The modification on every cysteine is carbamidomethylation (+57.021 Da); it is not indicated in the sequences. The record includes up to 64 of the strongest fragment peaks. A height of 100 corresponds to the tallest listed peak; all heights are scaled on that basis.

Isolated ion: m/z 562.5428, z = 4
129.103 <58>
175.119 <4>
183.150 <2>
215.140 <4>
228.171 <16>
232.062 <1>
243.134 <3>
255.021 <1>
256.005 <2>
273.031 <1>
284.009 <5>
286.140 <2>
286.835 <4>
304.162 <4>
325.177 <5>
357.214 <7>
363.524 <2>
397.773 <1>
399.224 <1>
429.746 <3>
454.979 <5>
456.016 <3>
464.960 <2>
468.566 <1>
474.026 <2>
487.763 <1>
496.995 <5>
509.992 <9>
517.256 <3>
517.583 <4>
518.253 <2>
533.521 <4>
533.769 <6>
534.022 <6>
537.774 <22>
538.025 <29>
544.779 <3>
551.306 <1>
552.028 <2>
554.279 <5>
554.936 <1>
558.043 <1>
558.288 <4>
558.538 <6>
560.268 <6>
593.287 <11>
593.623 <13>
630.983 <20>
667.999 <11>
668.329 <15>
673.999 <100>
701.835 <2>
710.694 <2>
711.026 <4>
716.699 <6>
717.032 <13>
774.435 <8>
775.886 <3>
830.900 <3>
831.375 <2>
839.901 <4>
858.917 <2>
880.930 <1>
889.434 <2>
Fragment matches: y1 175.119, y2 304.162, y6^2 429.746, y6^3 286.835, y7^3 325.177, y8^2 544.779, y8^3 363.524, y11^2 701.835, y12^3 517.256, y13^2 839.901, y13^3 560.268, y14^2 889.434, y14^3 593.287, y15^3 630.983, y16^3 673.999, y17^3 716.699, y17^4 537.774, b2 228.171, b3 357.214, y13-18^2 830.900, y13-17^2 831.375, y14-17^2 880.930, parent-18^4 558.043, parent-17^4 558.288, internal EL-28 215.140, internal EL 243.134, y17^4 isotope 538.025, parent-17^4 isotope 558.538, y14^3 isotope 593.623, y17^3 isotope 717.032
Suggested sequence: VKELVEFAQDDDRLREER
How sure: 99%
Alternatives: -
PTMs: none | Formula: C95H155N29O34 | Theoretical neutral mass: 2246.1291 Da | Mass error: +5.8 ppm

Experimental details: Organism: Homo sapiens. Digestion of the proteins employed trypsin. Fragmentation mode: HCD.